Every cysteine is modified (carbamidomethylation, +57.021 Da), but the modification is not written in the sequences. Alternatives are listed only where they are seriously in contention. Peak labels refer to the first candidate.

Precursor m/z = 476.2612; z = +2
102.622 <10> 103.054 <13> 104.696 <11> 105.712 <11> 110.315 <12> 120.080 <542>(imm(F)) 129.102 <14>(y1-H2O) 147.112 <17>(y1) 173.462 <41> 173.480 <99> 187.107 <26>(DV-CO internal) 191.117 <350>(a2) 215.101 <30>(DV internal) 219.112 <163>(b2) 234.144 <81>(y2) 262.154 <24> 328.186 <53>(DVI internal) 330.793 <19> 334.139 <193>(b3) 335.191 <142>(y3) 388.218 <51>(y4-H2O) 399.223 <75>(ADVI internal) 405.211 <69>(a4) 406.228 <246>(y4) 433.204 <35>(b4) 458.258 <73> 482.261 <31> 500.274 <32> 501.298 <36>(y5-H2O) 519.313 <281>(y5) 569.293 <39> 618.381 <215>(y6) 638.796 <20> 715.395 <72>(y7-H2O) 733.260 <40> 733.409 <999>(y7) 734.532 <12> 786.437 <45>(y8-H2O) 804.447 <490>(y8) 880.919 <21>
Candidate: FADVIATSK (confidence 0.99)
Mods: none; Molecular formula: C43H70N10O14; Share of listed intensity explained: 89%; Residues the ladder does not order: none

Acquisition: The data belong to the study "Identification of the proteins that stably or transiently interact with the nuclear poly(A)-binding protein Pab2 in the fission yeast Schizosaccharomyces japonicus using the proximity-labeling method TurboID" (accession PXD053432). The sample comes from Schizosaccharomyces japonicus. Proteins were cut into peptides with trypsin. Instrument used: Orbitrap Fusion. Fragmentation used: HCD.